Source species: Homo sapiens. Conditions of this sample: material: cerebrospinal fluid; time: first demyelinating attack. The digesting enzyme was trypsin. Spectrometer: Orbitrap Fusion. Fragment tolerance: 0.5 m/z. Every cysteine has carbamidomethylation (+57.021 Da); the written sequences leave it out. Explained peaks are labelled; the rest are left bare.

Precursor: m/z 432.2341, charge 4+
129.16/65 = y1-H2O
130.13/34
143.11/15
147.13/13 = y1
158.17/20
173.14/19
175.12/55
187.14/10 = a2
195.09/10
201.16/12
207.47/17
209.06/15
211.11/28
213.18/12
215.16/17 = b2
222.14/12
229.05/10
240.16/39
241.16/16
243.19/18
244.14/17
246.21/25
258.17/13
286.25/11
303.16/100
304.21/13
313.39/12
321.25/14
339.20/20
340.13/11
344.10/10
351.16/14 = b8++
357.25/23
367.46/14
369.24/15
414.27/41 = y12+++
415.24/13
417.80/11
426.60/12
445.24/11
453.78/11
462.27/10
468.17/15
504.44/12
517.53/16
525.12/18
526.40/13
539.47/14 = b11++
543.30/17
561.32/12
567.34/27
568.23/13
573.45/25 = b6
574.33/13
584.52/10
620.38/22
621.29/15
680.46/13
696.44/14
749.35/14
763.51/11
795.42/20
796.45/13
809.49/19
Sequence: TLTIGSAGKTFSATGWK - 40%; another sequence or form - 60%
Measured neutral mass: 1724.907 Da